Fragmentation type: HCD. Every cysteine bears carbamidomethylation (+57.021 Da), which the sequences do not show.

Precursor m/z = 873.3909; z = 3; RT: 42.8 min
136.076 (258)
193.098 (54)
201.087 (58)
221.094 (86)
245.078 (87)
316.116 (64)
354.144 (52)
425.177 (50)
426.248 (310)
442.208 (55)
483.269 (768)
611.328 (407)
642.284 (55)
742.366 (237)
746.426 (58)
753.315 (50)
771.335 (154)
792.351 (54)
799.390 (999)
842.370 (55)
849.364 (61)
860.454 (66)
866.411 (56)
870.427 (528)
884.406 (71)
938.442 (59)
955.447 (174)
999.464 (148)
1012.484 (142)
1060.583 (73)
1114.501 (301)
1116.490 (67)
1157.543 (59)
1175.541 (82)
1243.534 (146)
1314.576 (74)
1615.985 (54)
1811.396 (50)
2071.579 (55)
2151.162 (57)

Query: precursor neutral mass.
2617.151 Da = 3 × (m/z − 1.00728).

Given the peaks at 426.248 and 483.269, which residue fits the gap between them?
Gap of 57.021 observed, consistent with residue mass 57.021 for glycine (G).

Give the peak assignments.
426.248,y4
483.269,y5
611.328,y6
742.366,y7
799.390,y8
870.427,y9
999.464,y10
1114.501,y11
1243.534,y12
1314.576,y13
442.208,b6
642.284,b8
771.335,b9
884.406,b10
955.447,b11
1012.484,b12
1175.541,b13
425.177,b6-NH3
753.315,b9-H2O
866.411,b10-H2O
1157.543,b13-H2O
193.098,int GY-CO
201.087,int AE
221.094,int GY
245.078,int ED
316.116,int AED
136.076,Y immonium

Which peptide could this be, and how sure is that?
GGAGAQAEELAGYEAEDEAGMQGPGPR (very strong, 99%)